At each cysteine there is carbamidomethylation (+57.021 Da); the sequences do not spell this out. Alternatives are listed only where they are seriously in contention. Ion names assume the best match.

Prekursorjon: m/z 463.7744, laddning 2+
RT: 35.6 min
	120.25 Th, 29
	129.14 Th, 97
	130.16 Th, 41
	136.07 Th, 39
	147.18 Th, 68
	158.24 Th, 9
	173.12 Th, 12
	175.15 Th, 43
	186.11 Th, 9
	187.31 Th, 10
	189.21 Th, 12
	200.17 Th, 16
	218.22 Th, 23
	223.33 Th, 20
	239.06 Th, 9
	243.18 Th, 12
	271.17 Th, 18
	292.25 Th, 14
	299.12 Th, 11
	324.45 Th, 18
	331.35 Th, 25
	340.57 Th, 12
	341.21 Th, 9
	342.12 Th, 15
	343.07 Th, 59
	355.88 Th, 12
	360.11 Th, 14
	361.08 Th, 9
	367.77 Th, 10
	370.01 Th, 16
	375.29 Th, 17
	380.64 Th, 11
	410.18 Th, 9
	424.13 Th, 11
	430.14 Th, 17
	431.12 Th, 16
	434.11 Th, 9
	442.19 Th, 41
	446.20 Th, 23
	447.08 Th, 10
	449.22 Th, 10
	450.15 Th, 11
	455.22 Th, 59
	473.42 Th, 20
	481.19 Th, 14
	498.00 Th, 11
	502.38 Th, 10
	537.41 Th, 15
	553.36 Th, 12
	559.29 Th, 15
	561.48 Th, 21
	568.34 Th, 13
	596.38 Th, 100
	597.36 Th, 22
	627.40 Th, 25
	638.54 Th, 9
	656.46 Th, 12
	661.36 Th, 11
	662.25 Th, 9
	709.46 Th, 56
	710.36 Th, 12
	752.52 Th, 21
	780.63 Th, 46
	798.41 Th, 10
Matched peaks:
m/z 147.18: y1 +K
m/z 218.22: y2 +A
m/z 331.35: y3 +L
m/z 656.46: y6 +VPE
m/z 271.17: b2 +[Carbamyl]-AR
m/z 596.38: b5 +VPE
m/z 709.46: b6 +L
m/z 780.63: b7 +A
m/z 129.14: y1-H2O
m/z 200.17: y2-H2O
m/z 243.18: a2
m/z 455.22: prec-H2O(2+)
m/z 597.36: b5 isotope
m/z 710.36: b6 isotope
Assignment: [Carbamyl]-ARVPELAK
Certainty: 75%
Competing matches: anything else, probability 25%
Observed mass: 925.534 Da

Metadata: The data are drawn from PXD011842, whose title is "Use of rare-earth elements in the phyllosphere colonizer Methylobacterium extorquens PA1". Species sampled: Methylorubrum extorquens PA1. Experimental condition: strain: PA1; material: bacterial cells. Protease for the digest: trypsin. Mass spectrometer: Orbitrap Fusion. Fragmentation method: HCD. Low-resolution MS/MS; allow 0.5 m/z on fragment masses.